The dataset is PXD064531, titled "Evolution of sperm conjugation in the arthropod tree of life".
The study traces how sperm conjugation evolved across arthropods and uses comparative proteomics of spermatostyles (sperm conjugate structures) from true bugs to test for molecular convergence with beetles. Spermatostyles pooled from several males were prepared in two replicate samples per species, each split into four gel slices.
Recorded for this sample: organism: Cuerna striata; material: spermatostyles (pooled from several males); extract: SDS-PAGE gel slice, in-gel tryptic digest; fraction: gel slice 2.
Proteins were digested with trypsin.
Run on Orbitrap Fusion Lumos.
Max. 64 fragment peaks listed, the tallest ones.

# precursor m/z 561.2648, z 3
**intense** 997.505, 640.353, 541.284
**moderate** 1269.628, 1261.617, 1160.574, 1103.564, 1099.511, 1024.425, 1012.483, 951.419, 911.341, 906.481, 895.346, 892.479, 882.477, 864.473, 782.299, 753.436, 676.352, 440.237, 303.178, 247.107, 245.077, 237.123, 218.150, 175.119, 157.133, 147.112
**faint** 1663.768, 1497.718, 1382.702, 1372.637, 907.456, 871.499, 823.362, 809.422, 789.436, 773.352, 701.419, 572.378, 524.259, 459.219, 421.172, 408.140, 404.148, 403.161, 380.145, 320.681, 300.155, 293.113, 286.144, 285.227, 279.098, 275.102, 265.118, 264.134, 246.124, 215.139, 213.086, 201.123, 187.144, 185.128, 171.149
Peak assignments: 175.119 y1 +R; 303.178 y2 +Q; 440.237 y3 +H; 541.284 y4 +T; 640.353 y5 +V; 320.681 y5^2+; 753.436 y6 +I; 882.477 y7 +E; 997.505 y8 +D; 1160.574 y9 +Y; 1261.617 y10 +T; 421.172 b3 +QYE; 524.259 y4-17; 864.473 y7-18; 1372.637 y11-18; 275.102 b2-17; 403.161 b3-18; 404.148 b3-17; 782.299 b6-18; 911.341 b7-18; 1024.425 b8-18; 264.134 a2; 201.123 int(VT); 237.123 int(TY-28); 245.077 int(DE); 247.107 int(TY-18); 265.118 int(TY); 279.098 int(YD); 293.113 int(YE); 380.145 int(TYD); 408.140 int(YDE)
Match: QYETYDEIVTHQR
Est. probability: 99%
Modified residues: none; Formula: C73H108N20O26; Theoretical neutral mass: 1680.7744 Da; Precursor mass error: -1.1 ppm; Intensity explained: 66%; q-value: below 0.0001; Order not shown by the fragments: Q1-E3
Probable second peptide in the scan: IADLGISSQNHEIER, charge 3, m/z 561.29; its peaks: 185.128 b2; 300.155 b3; 1012.483 y8; 1099.511 y9; 1382.702 y12